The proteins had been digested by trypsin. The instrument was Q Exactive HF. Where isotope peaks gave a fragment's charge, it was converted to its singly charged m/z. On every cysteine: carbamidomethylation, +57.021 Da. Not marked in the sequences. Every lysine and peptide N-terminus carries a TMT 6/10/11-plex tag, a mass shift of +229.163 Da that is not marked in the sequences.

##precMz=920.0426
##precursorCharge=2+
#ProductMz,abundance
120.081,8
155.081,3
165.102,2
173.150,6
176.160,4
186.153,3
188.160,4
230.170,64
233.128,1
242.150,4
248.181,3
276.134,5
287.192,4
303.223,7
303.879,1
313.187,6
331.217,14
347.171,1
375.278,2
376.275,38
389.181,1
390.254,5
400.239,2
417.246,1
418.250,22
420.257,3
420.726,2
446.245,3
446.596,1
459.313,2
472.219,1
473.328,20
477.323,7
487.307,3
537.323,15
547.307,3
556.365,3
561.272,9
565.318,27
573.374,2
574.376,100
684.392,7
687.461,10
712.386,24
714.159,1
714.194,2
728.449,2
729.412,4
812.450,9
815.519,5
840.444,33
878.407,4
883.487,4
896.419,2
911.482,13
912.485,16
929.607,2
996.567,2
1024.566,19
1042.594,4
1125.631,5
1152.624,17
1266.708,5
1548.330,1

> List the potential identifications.
TSFFQALQIPTK 0.99

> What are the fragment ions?
m/z 120.081: F immonium
m/z 230.170: intact tag
m/z 242.150: int. LQ
m/z 276.134: int. FQ
m/z 303.223: a(1)
m/z 313.187: int. QAL
m/z 331.217: b(1)
m/z 347.171: int. FQA
m/z 376.275: y(1)
m/z 390.254: a(2)
m/z 400.239: b(2)-H2O
m/z 418.250: b(2)
m/z 459.313: y(2)-H2O
m/z 477.323: y(2)
m/z 537.323: a(3)
m/z 547.307: b(3)-H2O
m/z 556.365: y(3)-H2O
m/z 565.318: b(3)
m/z 574.376: y(3)
m/z 684.392: a(4)
m/z 687.461: y(4)
m/z 712.386: b(4)
m/z 812.450: a(5)
m/z 815.519: y(5)
m/z 840.444: b(5)
m/z 883.487: a(6)
m/z 911.482: b(6)
m/z 996.567: a(7)
m/z 1024.566: b(7)
m/z 1152.624: b(8)

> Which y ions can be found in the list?
y1, y2, y3, y4 and y5.

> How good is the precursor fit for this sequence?
Compared with the calculated m/z (920.0427), the error amounts to -0.1 ppm.

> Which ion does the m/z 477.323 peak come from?
The ion observed at m/z 477.323 is y(2). It represents the last 2 residues (TK), charge 1+.

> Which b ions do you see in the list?
b1, b2, b3, b4, b5, b6, b7 and b8.